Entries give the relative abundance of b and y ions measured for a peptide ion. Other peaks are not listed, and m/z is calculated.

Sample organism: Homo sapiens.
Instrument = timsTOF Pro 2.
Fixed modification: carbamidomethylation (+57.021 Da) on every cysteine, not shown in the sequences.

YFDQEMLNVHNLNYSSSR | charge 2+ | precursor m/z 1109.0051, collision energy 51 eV
426.166, 25 [b(3)] | 436.215, 100 [y(4)] | 599.278, 70 [y(5)] | 683.267, 88 [b(5)] | 713.321, 10 [y(6)] | 814.308, 43 [b(6)] | 826.405, 43 [y(7)] | 927.392, 44 [b(7)] |
940.448, 43 [y(8)] | 1077.507, 67 [y(9)] | 1176.576, 81 [y(10)] | 1277.562, 14 [b(10)] | 1290.619, 33 [y(11)] | 1403.703, 15 [y(12)]

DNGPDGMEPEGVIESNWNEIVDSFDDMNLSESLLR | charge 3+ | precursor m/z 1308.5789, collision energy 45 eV
617.362, 66 [y(5)] | 687.240, 69 [b(7)] | 704.394, 53 [y(6)] | 816.283, 100 [b(8)] | 1242.571, 72 [y(21)++] | 1440.595, 51 [b(14)]

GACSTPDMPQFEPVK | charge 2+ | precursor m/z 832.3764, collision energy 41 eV
289.096, 65 [b(3)] | 472.277, 100 [y(4)] | 619.345, 56 [y(5)] | 689.256, 41 [b(7)] | 844.456, 55 [y(7)] | 975.497, 86 [y(8)] | 1090.524, 36 [y(9)] | 1187.577, 52 [y(10)] |
1288.624, 35 [y(11)] | 1375.656, 82 [y(12)]

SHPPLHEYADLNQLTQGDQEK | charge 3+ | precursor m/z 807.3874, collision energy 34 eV
399.698, 97 [b(7)++] | 404.214, 62 [y(3)] | 459.730, 94 [y(8)++] | 516.749, 99 [b(9)++] | 523.759, 89 [y(9)++] | 574.262, 43 [b(10)++] | 576.262, 56 [y(5)] | 580.781, 60 [y(10)++] |
687.826, 38 [b(12)++] | 751.855, 59 [b(13)++] | 805.369, 43 [y(7)] | 808.397, 100 [b(14)++] | 918.453, 34 [y(8)] | 1046.511, 53 [y(9)] | 1098.532, 71 [y(19)++] | 1147.517, 59 [b(10)]

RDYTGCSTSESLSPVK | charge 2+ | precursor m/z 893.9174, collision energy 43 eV
343.234, 96 [y(3)] | 536.246, 100 [b(4)] | 593.268, 11 [b(5)] | 630.382, 62 [y(6)] | 753.298, 21 [b(6)] | 1157.453, 69 [b(10)] | 1244.485, 42 [b(11)] | 1640.722, 62 [b(15)]

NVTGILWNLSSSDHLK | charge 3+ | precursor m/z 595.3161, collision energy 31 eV
315.166, 41 [b(3)] | 397.256, 53 [y(3)] | 485.272, 27 [b(5)] | 512.283, 34 [y(4)] | 593.796, 72 [y(10)++] | 598.356, 45 [b(6)] | 599.315, 75 [y(5)] | 650.338, 68 [y(11)++] |
686.347, 35 [y(6)] | 735.391, 100 [y(13)++] | 773.379, 88 [y(7)] | 785.915, 52 [y(14)++] | 886.463, 28 [y(8)] | 1000.506, 52 [y(9)] | 1011.562, 47 [b(9)] | 1186.585, 37 [y(10)] |
1299.669, 15 [y(11)]

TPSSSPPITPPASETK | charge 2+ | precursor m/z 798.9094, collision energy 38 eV
377.203, 100 [y(3)] | 460.204, 88 [b(5)] | 557.257, 30 [b(6)] | 729.378, 99 [y(7)] | 868.441, 61 [b(9)] | 965.494, 65 [b(10)] | 1040.562, 93 [y(10)] | 1137.615, 72 [y(11)] |
1450.706, 34 [b(15)]

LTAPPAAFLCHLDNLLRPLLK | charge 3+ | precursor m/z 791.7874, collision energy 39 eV
470.334, 49 [y(4)] | 626.435, 79 [y(5)] | 739.519, 66 [y(6)] | 746.427, 100 [y(12)++] | 761.380, 67 [b(14)++] | 876.503, 69 [y(14)++] | 912.022, 76 [y(15)++] | 966.646, 80 [y(8)] |
996.067, 79 [y(17)++] | 1044.593, 48 [y(18)++] | 1080.112, 52 [y(19)++]

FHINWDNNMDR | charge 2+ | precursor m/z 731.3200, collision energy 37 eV
285.135, 24 [b(2)] | 398.219, 75 [b(3)] | 512.262, 71 [b(4)] | 535.229, 29 [y(4)] | 649.272, 50 [y(5)] | 698.341, 19 [b(5)] | 764.299, 8 [y(6)] | 950.378, 30 [y(7)] |
1064.421, 100 [y(8)] | 1177.505, 35 [y(9)]

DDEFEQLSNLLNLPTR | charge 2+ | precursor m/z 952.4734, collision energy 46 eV
360.104, 56 [b(3)] | 373.219, 50 [y(3)] | 486.303, 84 [y(4)] | 507.172, 100 [b(4)] | 600.346, 78 [y(5)] | 636.215, 85 [b(5)] | 713.430, 79 [y(6)] | 764.273, 40 [b(6)] |
877.357, 47 [b(7)] | 940.557, 67 [y(8)] | 1027.589, 74 [y(9)] | 1397.775, 44 [y(12)]

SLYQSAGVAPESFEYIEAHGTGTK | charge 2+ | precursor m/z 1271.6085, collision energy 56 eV
364.187, 59 [b(3)] | 406.230, 20 [y(4)] | 463.251, 43 [y(5)] | 492.245, 59 [b(4)] | 579.277, 47 [b(5)] | 600.310, 24 [y(6)] | 650.314, 100 [b(6)] | 671.347, 30 [y(7)] |
707.336, 30 [b(7)] | 800.390, 71 [y(8)] | 806.404, 93 [b(8)] | 877.441, 38 [b(9)] | 913.474, 40 [y(9)] | 974.494, 29 [b(10)] | 1076.537, 29 [y(10)] | 1103.537, 64 [b(11)] |
1190.569, 21 [b(12)] | 1205.580, 19 [y(11)] | 1337.637, 8 [b(13)] | 1352.648, 15 [y(12)] | 1439.680, 19 [y(13)] | 1466.680, 16 [b(14)] | 1665.776, 14 [y(15)]

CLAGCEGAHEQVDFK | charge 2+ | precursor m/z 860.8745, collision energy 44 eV
274.122, 62 [b(2)] | 294.181, 45 [y(2)] | 345.159, 56 [b(3)] | 402.181, 70 [b(4)] | 409.208, 58 [y(3)] | 508.277, 75 [y(4)] | 636.335, 65 [y(5)] | 765.378, 55 [y(6)] |
902.437, 48 [y(7)] | 973.474, 88 [y(8)] | 1030.495, 44 [y(9)] | 1159.538, 100 [y(10)] | 1376.590, 38 [y(12)]

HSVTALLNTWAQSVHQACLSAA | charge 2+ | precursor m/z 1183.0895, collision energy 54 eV
324.167, 71 [b(3)] | 361.208, 60 [y(4)] | 425.214, 70 [b(4)] | 496.251, 10 [b(5)] | 592.276, 55 [y(6)] | 609.336, 33 [b(6)] | 722.420, 100 [b(7)] | 836.462, 46 [b(8)] |
857.393, 57 [y(8)] | 937.510, 37 [b(9)] | 1123.589, 54 [b(10)] | 1171.552, 33 [y(11)]